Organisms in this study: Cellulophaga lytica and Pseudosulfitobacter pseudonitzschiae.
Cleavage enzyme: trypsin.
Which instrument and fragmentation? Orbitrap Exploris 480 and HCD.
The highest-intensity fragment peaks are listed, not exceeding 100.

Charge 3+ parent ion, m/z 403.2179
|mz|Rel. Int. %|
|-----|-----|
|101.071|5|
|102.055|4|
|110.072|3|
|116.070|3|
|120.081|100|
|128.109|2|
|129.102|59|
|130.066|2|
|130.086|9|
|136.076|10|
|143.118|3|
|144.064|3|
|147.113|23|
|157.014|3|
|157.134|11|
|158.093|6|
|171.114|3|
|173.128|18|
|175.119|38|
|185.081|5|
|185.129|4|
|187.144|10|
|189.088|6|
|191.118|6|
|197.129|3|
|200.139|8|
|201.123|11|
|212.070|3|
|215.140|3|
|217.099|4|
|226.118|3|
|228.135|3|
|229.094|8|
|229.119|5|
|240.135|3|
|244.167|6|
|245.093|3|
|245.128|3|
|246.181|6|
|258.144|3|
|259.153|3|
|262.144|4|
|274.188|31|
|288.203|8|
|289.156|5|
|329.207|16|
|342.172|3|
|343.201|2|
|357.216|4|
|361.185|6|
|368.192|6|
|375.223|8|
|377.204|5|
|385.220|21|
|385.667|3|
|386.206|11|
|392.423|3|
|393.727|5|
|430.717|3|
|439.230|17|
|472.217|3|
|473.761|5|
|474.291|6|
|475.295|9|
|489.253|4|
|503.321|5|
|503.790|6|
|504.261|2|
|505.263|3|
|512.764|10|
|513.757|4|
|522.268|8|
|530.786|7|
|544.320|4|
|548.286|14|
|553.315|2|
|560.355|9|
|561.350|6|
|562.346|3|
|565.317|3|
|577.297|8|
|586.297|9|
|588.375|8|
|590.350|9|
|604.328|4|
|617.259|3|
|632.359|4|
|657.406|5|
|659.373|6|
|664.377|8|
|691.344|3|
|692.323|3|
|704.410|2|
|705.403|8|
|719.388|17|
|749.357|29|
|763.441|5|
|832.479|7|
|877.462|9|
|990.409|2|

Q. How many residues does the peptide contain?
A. The peptide is 10 residues long.

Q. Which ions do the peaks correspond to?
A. immonium E 102.055; immonium F 120.081; y1-H2O 129.102; y1-NH3 130.086; y1 147.113; b2-NH3 245.093; y2 262.144; y3-H2O 357.216; y3 375.223; b4-NH3 472.217; b8++ 473.761; b4 489.253; y4 503.321; b9-H2O++ 522.268; y9++ 530.786; y5 632.359; y6 719.388; y7 832.479

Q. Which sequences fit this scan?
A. FNNLSEKLDK
How sure: 0.99

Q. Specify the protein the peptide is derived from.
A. Signal recognition particle protein (ffh, F0RF31, Cellulophaga lytica), residues 2 to 11.

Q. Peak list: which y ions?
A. y1, y2, y3, y4, y5, y6, y7 and y9.

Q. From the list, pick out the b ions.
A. b4 and b8.